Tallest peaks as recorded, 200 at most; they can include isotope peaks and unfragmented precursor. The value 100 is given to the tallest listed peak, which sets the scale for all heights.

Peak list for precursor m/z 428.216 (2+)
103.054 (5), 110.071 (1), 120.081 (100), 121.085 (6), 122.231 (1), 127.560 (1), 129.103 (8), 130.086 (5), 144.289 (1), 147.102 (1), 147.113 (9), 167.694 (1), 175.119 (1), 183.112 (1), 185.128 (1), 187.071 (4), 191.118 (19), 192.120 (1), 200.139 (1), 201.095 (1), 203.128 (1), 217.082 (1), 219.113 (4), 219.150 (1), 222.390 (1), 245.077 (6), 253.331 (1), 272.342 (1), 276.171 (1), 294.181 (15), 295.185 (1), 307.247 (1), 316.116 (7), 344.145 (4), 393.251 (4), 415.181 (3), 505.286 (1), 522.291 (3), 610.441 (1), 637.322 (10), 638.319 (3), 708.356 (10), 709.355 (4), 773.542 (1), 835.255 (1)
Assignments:
ion	m/z
y1+	147.113
y2+	294.181
y3+	393.251
y4+	522.291
y5+	637.322
y6+	708.356
b2+	219.113
y1-H2O+	129.103
y1-NH3+	130.086
y2-H2O+	276.171
a2+	191.118
internal-AD	187.071
internal-DE-CO	217.082
internal-DE	245.077
internal-ADE	316.116
internal-DEV	344.145
internal-ADEV	415.181
imm(F)	120.081
imm(F) 13C	121.085
a2+ 13C	192.120
y2+ 13C	295.185
y5+ 13C	638.319
y6+ 13C	709.355
Proposed peptides:
1. FADEVFK (0.99)
Modified residues: none
Monoisotopic mass: 854.4174 Da
Backbone bonds with an ion: 6 of 6
Species: Oryza sativa

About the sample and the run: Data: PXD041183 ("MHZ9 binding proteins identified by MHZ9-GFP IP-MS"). The sample analysed here came from Oryza sativa. The sample: material: etiolated seedlings; treatment: ethylene; dose: 10 μL/L; time: 8 h ethylene, 2-day-old seedlings; extract: GFP-Trap immunoprecipitation. Enzyme: trypsin. MS/MS acquired on Q Exactive.